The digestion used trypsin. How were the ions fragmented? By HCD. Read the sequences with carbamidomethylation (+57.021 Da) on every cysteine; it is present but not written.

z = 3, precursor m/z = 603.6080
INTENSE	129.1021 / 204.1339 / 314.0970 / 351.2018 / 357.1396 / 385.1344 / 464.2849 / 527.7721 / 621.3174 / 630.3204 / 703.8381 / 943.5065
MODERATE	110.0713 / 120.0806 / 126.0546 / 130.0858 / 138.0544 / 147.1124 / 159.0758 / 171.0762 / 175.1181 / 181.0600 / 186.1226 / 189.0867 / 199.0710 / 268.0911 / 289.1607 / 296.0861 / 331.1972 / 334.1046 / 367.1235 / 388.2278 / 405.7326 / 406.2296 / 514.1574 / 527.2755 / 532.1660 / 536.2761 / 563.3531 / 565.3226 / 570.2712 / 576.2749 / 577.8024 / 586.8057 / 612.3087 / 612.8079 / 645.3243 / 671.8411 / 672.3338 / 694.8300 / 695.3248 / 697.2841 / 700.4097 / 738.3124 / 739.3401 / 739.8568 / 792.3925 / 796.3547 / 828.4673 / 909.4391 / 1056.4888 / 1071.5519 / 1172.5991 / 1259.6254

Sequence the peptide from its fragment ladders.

Precursor: m/z 603.6080; charge: 3+; neutral mass: 1807.802 Da.

y series from the C-terminal end, starting value H2O + H+ (19.018):
y1 147.1124: +128.0946 = K
y2 204.1339: +57.0215 = G
y3 351.2018: +147.0679 = F
y4 464.2849: +113.0831 = L/I
y5 563.3531: +99.0682 = V
y6 700.4097: +137.0566 = H
y7 828.4673: +128.0576 = Q
y8 943.5065: +115.0392 = D
y9 1071.5519: +128.0454 = Q
y10 1172.5991: +101.0472 = T
y11 1259.6254: +87.0263 = S
MH+ exceeds the last y ion by 549.18, corresponding to unidentified residues

The steps fix [549.18 Da]STQDQHVLFGK, where a mass stands for residues that they leave open. L = Leu or Ile.

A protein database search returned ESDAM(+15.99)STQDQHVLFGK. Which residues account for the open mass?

549.18 = ESDAM(+15.99) (calculated 549.174)
Total: 1807.805 Da calculated, 1807.802 Da from the precursor.

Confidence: 99%
Annotation:
630.3204,y11++
385.1344,b4-H2O
351.2018,y3
204.1339,y2
314.0970,b3-H2O
464.2849,y4
703.8381,y12++
129.1021,y1-H2O
527.7721,y9-NH3++
943.5065,y8
621.3174,y11-H2O++
586.8057,y10++
563.3531,y5
189.0867,a2
700.4097,y6
147.1124,y1
671.8411,y12-CH4SO++
406.2296,y7-NH3++
199.0710,b2-H2O
532.1660,b5-H2O
1071.5519,y9
536.2761,y9++
695.3248,y12-NH3++
186.1226,y2-H2O
527.2755,y9-H2O++
130.0858,y1-NH3
110.0713,Imm-H
577.8024,y10-H2O++
120.0806,Imm-F
1172.5991,y10
828.4673,y7
1259.6254,y11
334.1046,int. DAM(+15.99)
694.8300,y12-H2O++